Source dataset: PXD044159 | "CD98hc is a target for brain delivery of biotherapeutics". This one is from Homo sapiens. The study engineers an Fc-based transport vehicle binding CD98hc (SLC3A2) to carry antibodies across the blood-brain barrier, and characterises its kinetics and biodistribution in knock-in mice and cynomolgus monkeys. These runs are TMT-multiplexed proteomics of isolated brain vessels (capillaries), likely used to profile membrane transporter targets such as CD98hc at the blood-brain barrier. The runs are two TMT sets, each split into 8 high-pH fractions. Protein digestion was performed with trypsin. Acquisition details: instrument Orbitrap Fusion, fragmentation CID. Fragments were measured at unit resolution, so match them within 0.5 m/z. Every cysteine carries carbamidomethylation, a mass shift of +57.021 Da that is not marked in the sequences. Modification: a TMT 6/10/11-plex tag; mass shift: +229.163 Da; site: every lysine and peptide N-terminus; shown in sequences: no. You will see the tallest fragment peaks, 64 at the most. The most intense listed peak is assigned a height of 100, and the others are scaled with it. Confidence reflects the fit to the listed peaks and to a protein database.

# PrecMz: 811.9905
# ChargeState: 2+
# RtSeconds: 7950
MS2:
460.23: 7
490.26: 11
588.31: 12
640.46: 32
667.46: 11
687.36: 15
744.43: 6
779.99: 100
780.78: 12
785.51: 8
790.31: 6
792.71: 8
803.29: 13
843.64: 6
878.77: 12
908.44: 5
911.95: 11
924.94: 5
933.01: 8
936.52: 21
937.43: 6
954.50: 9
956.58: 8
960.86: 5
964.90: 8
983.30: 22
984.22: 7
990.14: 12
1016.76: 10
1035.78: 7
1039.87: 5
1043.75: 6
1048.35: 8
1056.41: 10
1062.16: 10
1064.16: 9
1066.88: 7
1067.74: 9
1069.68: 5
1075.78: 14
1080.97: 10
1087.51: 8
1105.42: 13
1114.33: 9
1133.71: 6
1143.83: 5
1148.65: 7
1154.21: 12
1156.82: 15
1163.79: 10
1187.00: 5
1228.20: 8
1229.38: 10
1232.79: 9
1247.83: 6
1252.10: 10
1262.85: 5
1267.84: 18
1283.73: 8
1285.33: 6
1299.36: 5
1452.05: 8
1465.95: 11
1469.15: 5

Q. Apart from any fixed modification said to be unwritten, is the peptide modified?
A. None to report.

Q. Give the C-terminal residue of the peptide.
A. Lysine (K).

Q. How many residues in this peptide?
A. It contains 11 residues.

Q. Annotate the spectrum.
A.
* 667.46 = y4
* 936.52 = y7 +GVI
* 1035.78 = y8 +V
* 1163.79 = y9 +Q
* 1262.85 = y10 +V
* 460.23 = b2 +MV
* 588.31 = b3 +Q
* 687.36 = b4 +V
* 744.43 = b5 +G
* 843.64 = b6 +V
* 956.58 = b7 +I
* 1043.75 = b8 +S
* 1247.83 = b10 +GF
* 803.29 = parent-H2O²⁺
* 937.43 = y7 M+1

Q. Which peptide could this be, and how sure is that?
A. MVQVGVISGFK [near certain, 99%]

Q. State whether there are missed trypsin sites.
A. The peptide contains none.

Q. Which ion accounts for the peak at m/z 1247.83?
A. The signal at m/z 1247.83 corresponds to b10, namely the first 10 residues (MVQVGVISGF), charge 1+.